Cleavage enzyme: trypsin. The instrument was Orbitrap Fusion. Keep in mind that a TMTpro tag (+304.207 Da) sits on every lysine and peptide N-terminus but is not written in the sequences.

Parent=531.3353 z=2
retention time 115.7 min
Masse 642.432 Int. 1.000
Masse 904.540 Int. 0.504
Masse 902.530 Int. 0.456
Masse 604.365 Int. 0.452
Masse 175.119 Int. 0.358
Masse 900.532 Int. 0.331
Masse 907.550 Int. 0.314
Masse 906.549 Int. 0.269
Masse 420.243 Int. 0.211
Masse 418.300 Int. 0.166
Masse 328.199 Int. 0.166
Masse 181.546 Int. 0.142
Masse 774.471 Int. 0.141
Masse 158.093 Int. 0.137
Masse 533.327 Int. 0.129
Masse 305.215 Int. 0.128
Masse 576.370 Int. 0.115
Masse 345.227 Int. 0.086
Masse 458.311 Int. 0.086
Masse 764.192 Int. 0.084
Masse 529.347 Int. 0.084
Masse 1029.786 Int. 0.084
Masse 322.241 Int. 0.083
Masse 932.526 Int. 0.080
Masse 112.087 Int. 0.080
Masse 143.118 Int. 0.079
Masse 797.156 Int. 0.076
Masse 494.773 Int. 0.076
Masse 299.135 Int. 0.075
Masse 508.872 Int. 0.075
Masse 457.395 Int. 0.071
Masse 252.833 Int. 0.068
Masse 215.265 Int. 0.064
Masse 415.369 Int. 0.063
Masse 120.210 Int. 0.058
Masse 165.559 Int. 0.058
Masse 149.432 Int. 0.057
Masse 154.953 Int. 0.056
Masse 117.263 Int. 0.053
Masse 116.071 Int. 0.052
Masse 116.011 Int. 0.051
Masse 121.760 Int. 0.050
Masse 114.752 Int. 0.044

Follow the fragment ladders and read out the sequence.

The 2+ precursor ion, m/z 531.3353, has neutral mass 1060.656 Da.

y-ion series, C-terminus onward, starting at 19.018 (water plus a proton):
y1 175.119: +156.101 = R
y3 345.227: +170.108 = a gap (could be A + V, or G + L/I, in either order)
y4 458.311: +113.084 = L/I
y5 529.347: +71.036 = A
y6 642.432: +113.085 = L/I
Gap from the last y ion to MH+: 419.23 = D with the terminal +304.21

b ions in order from the N-terminus, measured from a proton (1.007):
b1 420.243: +419.236 = D with the terminal +304.21
b2 533.327: +113.084 = L/I
b3 604.365: +71.038 = A
b5 774.471: +170.106 = a gap (could be A + V, or G + L/I, in either order)
Last b -> MH+ - H2O (whole peptide): 269.18 = a gap (could be L/I + R, in either order)

Across the two ladders, b 774.471 to the complement of y 345.227: 57.03 = G
Across the two ladders, b 774.471 to the complement of y 175.119: 113.08 = L/I

DLAIGLR, calculated mass 1060.657 Da, is the peptide that was matched. Note that the steps do not separate L from I.

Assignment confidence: 98%
Interpreted peaks: 112.087 [imm. R-17] | 158.093 [y(1)-17] | 175.119 [y(1)] | 305.215 [tag ion] | 328.199 [y(3)-17] | 345.227 [y(3)] | 420.243 [b(1)] | 458.311 [y(4)] | 529.347 [y(5)] | 533.327 [b(2)] | 576.370 [a(3)] | 604.365 [b(3)] | 642.432 [y(6)] | 774.471 [b(5)]